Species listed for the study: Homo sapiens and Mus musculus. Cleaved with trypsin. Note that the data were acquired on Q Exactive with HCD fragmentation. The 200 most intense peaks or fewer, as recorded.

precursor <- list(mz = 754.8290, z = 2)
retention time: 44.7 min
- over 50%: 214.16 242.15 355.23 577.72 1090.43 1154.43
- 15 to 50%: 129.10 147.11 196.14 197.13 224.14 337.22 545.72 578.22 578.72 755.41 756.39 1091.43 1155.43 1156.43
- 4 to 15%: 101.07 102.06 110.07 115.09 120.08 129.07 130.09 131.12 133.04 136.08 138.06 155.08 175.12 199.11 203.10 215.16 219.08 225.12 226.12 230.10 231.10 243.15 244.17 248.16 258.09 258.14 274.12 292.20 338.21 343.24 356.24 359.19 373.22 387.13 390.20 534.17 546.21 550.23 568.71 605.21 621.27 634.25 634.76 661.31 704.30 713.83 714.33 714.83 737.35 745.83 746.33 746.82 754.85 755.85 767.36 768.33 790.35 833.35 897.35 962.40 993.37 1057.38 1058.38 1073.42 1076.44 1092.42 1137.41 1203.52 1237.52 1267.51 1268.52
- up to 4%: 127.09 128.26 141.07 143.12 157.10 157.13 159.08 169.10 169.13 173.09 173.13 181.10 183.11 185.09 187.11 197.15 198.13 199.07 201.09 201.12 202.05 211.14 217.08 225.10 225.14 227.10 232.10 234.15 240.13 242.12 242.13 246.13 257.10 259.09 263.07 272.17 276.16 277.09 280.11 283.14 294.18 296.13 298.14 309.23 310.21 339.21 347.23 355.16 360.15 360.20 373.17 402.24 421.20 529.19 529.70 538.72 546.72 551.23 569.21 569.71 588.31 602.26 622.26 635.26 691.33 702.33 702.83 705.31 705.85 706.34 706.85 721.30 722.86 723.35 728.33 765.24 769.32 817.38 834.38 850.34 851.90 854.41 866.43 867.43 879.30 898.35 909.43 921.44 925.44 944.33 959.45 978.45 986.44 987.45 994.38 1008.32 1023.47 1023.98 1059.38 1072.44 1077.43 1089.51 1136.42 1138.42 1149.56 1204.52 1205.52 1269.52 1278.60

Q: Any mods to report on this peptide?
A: Yes, it bears carbamidomethylation on C5, oxidation on M7 and carbamidomethylation on C9.

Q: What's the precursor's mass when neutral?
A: In daltons, 1507.643, from (m/z − 1.00728) × 2.

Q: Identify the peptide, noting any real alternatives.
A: QLLPC[Carbamidomethyl]EM[Oxidation]AC[Carbamidomethyl]NEK - firm, 99%

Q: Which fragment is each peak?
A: b2 242.15; a2 214.16; y9(2+) 577.72; b3 355.23; y9 1154.43; y9-64 1090.43; y9(2+) 13C 578.22; y9 13C 1155.43; b2-18 224.14; y9-64 13C 1091.43; b3-18 337.22; y9-64(2+) 545.72; y1-18 129.10; y1 147.11; y9(2+) 13C2 578.72; y9 13C2 1156.43; b2-17 225.12; b3-17 338.21; b3 13C 356.24; int PC[Carbamidomethyl] 258.09; precursor-18(2+) 13C 746.33; precursor-18(2+) 745.83; b2 13C 243.15; y8 1057.38; y5 621.27; y4 550.23; y7 897.35; y10 1267.51; y1-17 130.09; y10(2+) 634.25; y10(2+) 13C 634.76; int PC[Carbamidomethyl]E 387.13; immonium C(cam) 133.04; int PC[Carbamidomethyl]-28 230.10; y10 13C 1268.52; a2 13C 215.16; y8 13C 1058.38; y3 390.20; precursor-18(2+) 13C2 746.82; y8-64 993.37; a1 101.07; immonium E 102.06; y6-64 704.30; y9-18(2+) 568.71; y7-64 833.35; int PC[Carbamidomethyl]EM[Oxidation]A 605.21; y2-18 258.14; int PC[Carbamidomethyl]EM[Oxidation] 534.17; int M[Oxidation]A 219.08; y7 13C 898.35; y10 13C2 1269.52; y10(2+) 13C2 635.26; y9-18(2+) 13C 569.21; int PC[Carbamidomethyl]EM[Oxidation]AC[Carbamidomethyl] 765.24; y8(2+) 529.19; y9-18 1136.42; y2 276.16; y10-64(2+) 602.26; int LP 211.14; b6-18 723.35; y8-64 13C 994.38; int PC[Carbamidomethyl] 13C 259.09; b3-17 13C 339.21; y6-64 13C 705.31; b2-18 13C 225.14; y3-17 373.17; y8 13C2 1059.38; y9-18(2+) 13C2 569.71; y4 13C 551.23; int EM[Oxidation] 277.09